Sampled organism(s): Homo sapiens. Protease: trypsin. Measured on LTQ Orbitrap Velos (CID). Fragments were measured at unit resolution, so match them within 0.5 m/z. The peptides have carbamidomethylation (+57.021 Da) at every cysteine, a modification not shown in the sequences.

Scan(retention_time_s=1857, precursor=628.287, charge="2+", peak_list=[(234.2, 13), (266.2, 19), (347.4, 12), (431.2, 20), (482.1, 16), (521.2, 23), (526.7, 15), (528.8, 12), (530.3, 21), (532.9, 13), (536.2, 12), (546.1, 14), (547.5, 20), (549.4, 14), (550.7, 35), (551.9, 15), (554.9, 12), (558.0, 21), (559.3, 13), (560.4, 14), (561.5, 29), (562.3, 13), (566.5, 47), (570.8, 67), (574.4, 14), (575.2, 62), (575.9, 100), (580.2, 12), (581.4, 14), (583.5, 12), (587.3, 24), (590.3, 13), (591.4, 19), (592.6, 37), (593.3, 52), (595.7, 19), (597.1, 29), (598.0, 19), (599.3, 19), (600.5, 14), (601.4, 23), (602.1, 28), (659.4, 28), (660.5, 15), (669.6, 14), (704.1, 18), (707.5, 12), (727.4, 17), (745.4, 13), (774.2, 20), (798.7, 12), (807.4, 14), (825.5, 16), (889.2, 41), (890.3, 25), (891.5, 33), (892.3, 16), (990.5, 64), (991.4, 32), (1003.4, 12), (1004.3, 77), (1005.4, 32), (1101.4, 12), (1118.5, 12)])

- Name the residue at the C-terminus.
  Residue: lysine (K).

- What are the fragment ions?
  431.2 y3 +FEK[Label:13C(6)15N(2)] | 530.3 y4 +V | 659.4 y5 +E | 774.2 y6 +D | 889.2 y7 +D | 1004.3 y8 +D | 570.8 y9++ +K[Label:13C(6)15N(2)] | 482.1 b4 | 597.1 b5 +D | 1101.4 b9 | 660.5 y5 isotope | 890.3 y7 isotope | 1005.4 y8 isotope

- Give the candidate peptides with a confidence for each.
  DK[Label:13C(6)15N(2)]DDDEVFEK[Label:13C(6)15N(2)]
How sure: 99%
Alternatives: -

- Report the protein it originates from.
  Eukaryotic translation initiation factor 4 gamma 1 (EIF4G1, Q04637), residues 854 to 863.

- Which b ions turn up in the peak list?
  b4, b5 and b9.

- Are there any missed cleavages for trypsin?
  Count: 0.